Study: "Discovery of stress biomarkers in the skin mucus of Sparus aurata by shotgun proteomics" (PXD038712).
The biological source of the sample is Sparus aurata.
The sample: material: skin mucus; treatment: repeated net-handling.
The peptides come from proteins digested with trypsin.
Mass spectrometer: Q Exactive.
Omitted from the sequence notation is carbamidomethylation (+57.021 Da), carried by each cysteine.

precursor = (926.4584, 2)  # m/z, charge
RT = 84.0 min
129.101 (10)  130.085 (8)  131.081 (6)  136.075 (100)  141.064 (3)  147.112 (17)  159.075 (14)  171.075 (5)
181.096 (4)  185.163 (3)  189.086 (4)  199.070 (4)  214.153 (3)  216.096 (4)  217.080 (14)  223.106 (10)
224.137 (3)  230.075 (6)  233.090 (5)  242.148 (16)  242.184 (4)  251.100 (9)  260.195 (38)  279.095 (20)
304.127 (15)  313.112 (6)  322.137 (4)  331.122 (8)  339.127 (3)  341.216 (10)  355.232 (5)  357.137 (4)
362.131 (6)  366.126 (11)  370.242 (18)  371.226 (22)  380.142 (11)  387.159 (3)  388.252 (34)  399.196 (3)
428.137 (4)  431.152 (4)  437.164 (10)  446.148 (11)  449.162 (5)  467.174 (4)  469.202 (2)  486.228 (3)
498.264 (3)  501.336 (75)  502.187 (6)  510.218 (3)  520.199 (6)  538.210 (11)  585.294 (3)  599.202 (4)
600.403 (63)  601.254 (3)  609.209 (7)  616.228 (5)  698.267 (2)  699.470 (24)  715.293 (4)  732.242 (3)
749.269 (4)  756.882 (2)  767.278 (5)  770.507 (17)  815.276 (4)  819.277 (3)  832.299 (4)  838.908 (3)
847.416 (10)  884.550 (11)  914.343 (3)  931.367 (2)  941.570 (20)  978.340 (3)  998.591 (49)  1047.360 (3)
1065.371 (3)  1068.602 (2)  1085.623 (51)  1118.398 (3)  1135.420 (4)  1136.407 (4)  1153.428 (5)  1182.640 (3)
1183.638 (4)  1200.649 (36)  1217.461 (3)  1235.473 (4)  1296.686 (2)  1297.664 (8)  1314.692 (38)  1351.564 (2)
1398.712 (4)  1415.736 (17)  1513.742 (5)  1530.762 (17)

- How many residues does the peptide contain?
  A total of 18 residues.

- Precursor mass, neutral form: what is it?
  Result 1850.902 Da; calc: (m/z − 1.00728) × 2.

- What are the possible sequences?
  ASYDTNDSGGNAVVLQLK
Estimated confidence: 99%
Other candidates: -

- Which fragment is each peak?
  147.11: y(1), 260.20: y(2), 388.25: y(3), 501.34: y(4), 600.40: y(5), 699.47: y(6), 770.51: y(7), 884.55: y(8), 941.57: y(9), 998.59: y(10), 1085.62: y(11), 1200.65: y(12), 1314.69: y(13), 1415.74: y(14), 1530.76: y(15), 847.42: y(16)++, 159.08: b(2), 322.14: b(3), 437.16: b(4), 538.21: b(5), 767.28: b(7), 1153.43: b(12), 1351.56: b(14), 129.10: y(1)-H2O, 130.09: y(1)-NH3, 242.18: y(2)-H2O, 370.24: y(3)-H2O, 371.23: y(3)-NH3, 1068.60: y(11)-NH3, 1182.64: y(12)-H2O, 1296.69: y(13)-H2O, 1297.66: y(13)-NH3, 1398.71: y(14)-NH3, 1513.74: y(15)-NH3, 756.88: y(15)-H2O++, 838.91: y(16)-NH3++, 141.06: b(2)-H2O, 304.13: b(3)-H2O, 520.20: b(5)-H2O, 749.27: b(7)-H2O, 1065.37: b(11)-NH3, 1135.42: b(12)-H2O, 1136.41: b(12)-NH3, 1235.47: b(13)-NH3, 131.08: a(2), 510.22: a(5), 189.09: int(DT-CO), 199.07: int(DT-H2O), 214.15: int(LQ-CO), 216.10: int(TN), 217.08: int(DT), 223.11: int(SY-CO), 230.08: int(ND), 233.09: int(SY-H2O), 242.15: int(LQ), 251.10: int(SY), 279.10: int(YD), 313.11: int(DTN-H2O), 331.12: int(DTN), 341.22: int(VLQ), 355.23: int(LQL), 362.13: int(YDT-H2O), 366.13: int(SYD), 380.14: int(YDT), 446.15: int(DTND), 467.17: int(SYDT), 136.08: imm. Y, 1183.64: y(12)-H2O isotope

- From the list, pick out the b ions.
  b2, b3, b4, b5, b7, b12 and b14.

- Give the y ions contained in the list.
  y1, y2, y3, y4, y5, y6, y7, y8, y9, y10, y11, y12, y13, y14, y15 and y16.